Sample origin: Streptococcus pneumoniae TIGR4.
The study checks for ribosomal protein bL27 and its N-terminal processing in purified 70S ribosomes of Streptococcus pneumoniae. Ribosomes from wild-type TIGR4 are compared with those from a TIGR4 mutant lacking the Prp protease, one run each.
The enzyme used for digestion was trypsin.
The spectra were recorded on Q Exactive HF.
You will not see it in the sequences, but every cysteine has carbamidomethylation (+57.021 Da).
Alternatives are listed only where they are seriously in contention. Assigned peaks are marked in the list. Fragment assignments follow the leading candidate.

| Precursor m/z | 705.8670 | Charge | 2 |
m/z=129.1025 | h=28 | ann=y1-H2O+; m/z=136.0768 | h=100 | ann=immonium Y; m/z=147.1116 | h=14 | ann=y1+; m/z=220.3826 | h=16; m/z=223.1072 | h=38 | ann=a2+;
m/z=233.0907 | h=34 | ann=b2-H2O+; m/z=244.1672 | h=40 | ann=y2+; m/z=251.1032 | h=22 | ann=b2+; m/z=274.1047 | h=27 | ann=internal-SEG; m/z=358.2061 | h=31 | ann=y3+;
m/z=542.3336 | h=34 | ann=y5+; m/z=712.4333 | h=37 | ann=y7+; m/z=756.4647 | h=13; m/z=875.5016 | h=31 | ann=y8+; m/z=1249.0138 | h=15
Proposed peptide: YSEGVYAVALNPK (confidence 99%)
Modified residues: none; Precursor error: +0.3 ppm; Matched intensity: 91%; Backbone bonds with an ion: 7 of 12; From protein: Penicillin-binding protein 2B (penA, P0A3M5); Protein positions: 339-351; Species: Streptococcus pneumoniae; Residues whose order the peaks leave open: Y1-S2, E3-V5, A7-V8, A9-L10